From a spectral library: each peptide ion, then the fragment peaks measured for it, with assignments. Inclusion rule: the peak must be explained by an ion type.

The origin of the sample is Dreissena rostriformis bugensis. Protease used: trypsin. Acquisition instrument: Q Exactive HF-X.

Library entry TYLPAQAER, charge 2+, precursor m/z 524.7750
1) picco 101.071 int. 0.09 Q immonium
2) picco 102.055 int. 0.08 E immonium
3) picco 136.076 int. 0.18 Y immonium
4) picco 158.092 int. 0.05 y1-NH3+
5) picco 175.119 int. 0.30 y1+
6) picco 237.123 int. 0.70 a2+
7) picco 265.119 int. 0.47 b2+
8) picco 297.156 int. 0.06 PAQ internal
9) picco 336.176 int. 0.15 y6++
10) picco 375.199 int. 0.04 y3+
11) picco 503.259 int. 0.06 y4+
12) picco 574.293 int. 0.09 y5+
13) picco 654.321 int. 0.06 y6-NH3+
14) picco 671.347 int. 1.00 y6+
15) picco 784.429 int. 0.13 y7+
Estimated confidence: 0.99

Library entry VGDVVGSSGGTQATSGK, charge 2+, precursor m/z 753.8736
1) picco 101.071 int. 0.04 Q immonium
2) picco 129.102 int. 0.21 a2+
3) picco 130.086 int. 0.06 y1-NH3+
4) picco 139.087 int. 0.03 b2-H2O+
5) picco 147.113 int. 0.08 y1+
6) picco 157.097 int. 0.06 b2+
7) picco 171.149 int. 0.09 VV-CO internal
8) picco 187.108 int. 0.16 y2-NH3+
9) picco 199.144 int. 0.10 VV internal
10) picco 204.134 int. 0.08 y2+
11) picco 215.102 int. 0.06 DV internal
12) picco 216.098 int. 0.08 GGT internal
13) picco 244.130 int. 0.06 a3+
14) picco 272.124 int. 0.98 b3+
15) picco 291.167 int. 0.08 y3+
16) picco 343.198 int. 0.63 a4+
17) picco 371.193 int. 0.54 b4+
18) picco 392.215 int. 0.12 y4+
19) picco 442.266 int. 0.10 a5+
20) picco 463.251 int. 0.16 y5+
21) picco 470.261 int. 0.03 b5+
22) picco 574.281 int. 0.03 y6-NH3+
23) picco 591.312 int. 0.05 y6+
24) picco 692.359 int. 0.05 y7+
25) picco 749.377 int. 0.06 y8+
26) picco 806.399 int. 0.24 y9+
27) picco 893.431 int. 0.23 y10+
28) picco 980.469 int. 0.21 y11+
29) picco 1019.467 int. 0.11 y12-H2O+
30) picco 1037.485 int. 1.00 y12+
31) picco 1136.553 int. 0.46 y13+
Estimated confidence: 0.99